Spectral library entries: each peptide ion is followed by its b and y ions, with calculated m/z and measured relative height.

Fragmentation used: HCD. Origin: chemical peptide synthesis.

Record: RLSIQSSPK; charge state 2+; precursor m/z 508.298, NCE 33
244.166  100 (y2)
772.431  76 (b7)
147.113  25 (y1)
598.367  24 (b5)
470.309  19 (b4)
685.399  19 (b6)
331.198  10 (y3)
299.687  6 (b5^2)
418.230  5 (y4)
357.224  4 (b3)
746.404  3 (y7)
270.192  2 (b2)
343.203  2 (b6^2)
546.288  2 (y5)
859.488  2 (y8)
869.484  2 (b8)

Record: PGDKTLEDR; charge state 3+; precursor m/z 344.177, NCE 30
419.188  100 (y3)
532.273  89 (y4)
633.320  82 (y5)
175.119  64 (y1)
290.146  59 (y2)
467.235  27 (y8^2)
270.108  22 (b3)
398.203  17 (b4)
381.211  16 (y6^2)
250.129  7 (b5^2)
155.081  6 (b2)
266.640  6 (y4^2)
438.725  5 (y7^2)
761.415  5 (y6)
499.251  3 (b5)

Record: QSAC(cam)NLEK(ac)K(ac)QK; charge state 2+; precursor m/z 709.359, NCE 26
744.425  100 (y5)
971.552  64 (y7)
615.382  55 (y4)
445.277  47 (y3)
1202.620  44 (y9)
857.509  43 (y6)
1131.583  40 (y8)
287.135  30 (b3)
566.295  25 (y8^2)
216.098  23 (b2)
275.171  19 (y2)
147.113  17 (y1)
601.814  17 (y9^2)
645.330  15 (y10^2)
1289.652  15 (y10)
447.166  7 (b4)
973.441  4 (b8)
1271.605  3 (b10)
803.335  2 (b7)

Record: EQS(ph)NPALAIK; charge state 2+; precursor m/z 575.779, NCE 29
612.408  100 (y6)
331.234  40 (y3)
147.113  36 (y1)
260.197  23 (y2)
444.318  23 (y4)
893.449  17 (y8)
726.451  13 (y7)
515.355  11 (y5)
258.108  8 (b2)
306.708  4 (y6^2)
511.258  2 (y9^2)

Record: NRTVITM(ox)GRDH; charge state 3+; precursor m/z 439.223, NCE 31
471.267  100 (b4)
584.352  41 (b5)
484.226  30 (y4)
732.309  24 (y6)
631.262  19 (y5)
372.199  18 (b3)
366.658  16 (y6^2)
156.077  14 (y1)
580.796  9 (b10^2)
316.134  7 (y5^2)
685.399  7 (b6)
343.203  6 (b6^2)
271.151  4 (b2)
423.200  3 (y7^2)
845.393  3 (y7)
242.617  2 (y4^2)

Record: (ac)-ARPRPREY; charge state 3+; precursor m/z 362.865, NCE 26
409.219  100 (y6^2)
564.278  32 (y4)
262.159  29 (b4^2)
270.156  26 (b2)
388.736  16 (b6^2)
182.081  10 (y1)
282.642  7 (y4^2)
453.257  3 (b7^2)
360.693  2 (y5^2)
367.209  2 (b3)
467.225  2 (y3)

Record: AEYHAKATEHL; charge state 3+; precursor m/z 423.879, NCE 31
535.275  100 (y9^2)
453.743  71 (y8^2)
599.796  47 (y10^2)
769.420  47 (y7)
269.161  39 (y2)
201.087  38 (b2)
570.288  22 (y5)
698.383  17 (y6)
499.251  14 (y4)
132.102  11 (y1)
501.209  9 (b4)
569.767  8 (b10^2)
385.214  7 (y7^2)
398.203  5 (y3)